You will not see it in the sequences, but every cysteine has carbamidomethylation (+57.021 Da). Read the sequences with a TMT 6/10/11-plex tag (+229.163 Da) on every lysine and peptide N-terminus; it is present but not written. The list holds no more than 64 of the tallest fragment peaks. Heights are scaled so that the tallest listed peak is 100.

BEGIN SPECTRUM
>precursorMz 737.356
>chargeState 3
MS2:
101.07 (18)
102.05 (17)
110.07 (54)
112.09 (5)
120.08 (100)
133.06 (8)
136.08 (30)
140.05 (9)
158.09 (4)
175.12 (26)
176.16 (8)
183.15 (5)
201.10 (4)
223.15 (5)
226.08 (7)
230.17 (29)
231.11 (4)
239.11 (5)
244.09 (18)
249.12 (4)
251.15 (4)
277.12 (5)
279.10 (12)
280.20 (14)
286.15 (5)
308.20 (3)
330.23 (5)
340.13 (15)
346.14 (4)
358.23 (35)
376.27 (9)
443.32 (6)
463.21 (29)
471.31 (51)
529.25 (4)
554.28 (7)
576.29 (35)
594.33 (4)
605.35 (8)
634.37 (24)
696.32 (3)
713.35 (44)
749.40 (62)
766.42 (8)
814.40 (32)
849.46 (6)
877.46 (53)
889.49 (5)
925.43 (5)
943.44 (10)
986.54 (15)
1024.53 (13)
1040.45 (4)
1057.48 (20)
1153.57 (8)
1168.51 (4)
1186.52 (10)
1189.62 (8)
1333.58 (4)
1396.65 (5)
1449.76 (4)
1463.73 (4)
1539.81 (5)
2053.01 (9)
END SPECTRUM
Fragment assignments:
- y1, 175.12
- y3, 463.21
- y4, 576.29
- y5, 713.35
- y6, 814.40
- y7, 943.44
- y8, 1057.48
- y8^2+, 529.25
- y9, 1186.52
- y10, 1333.58
- b1, 358.23
- b2, 471.31
- b3, 634.37
- b4, 749.40
- b5, 877.46
- b6, 1024.53
- b7, 1153.57
- b9, 1396.65
- y1-17, 158.09
- y2-17, 286.15
- y5-17, 696.32
- y7-18, 925.43
- y8-17, 1040.45
- y9-18, 1168.51
- a1, 330.23
- a2, 443.32
- a5, 849.46
- internal-HL-28, 223.15
- internal-TH, 239.11
- internal-DQ, 244.09
- internal-FE-28, 249.12
- internal-HL, 251.15
- internal-FE, 277.12
- internal-YD, 279.10
- imm Q, 101.07
- imm E, 102.05
- imm H, 110.07
- imm R-17, 112.09
- imm F, 120.08
- imm Y, 136.08
- tag ion, 230.17
Interpretation: QIYDQFENETHLCQR
Estimated confidence: firm, 99%
Other contenders: none found
Elemental formula: C92[13C]4H145N26[15N]O31S
Theoretical neutral mass: 2209.0425 Da
Intensity explained: 83%
Cleavages seen: 13 of 14
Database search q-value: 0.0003
Source protein: MOB-like protein phocein (NEMVEDRAFT_v1g116750, A7SFW7)
Protein positions: 177-191
Protein's organism: Nematostella vectensis
Measured neutral mass: 2209.046 Da
Stretches of unproven order: C13-Q14

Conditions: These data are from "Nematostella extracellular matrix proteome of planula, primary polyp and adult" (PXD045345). The sample originates from Nematostella vectensis. Sample details: material: decellularized mesoglea (extracellular matrix). The sample was digested using trypsin. The data come from Q Exactive.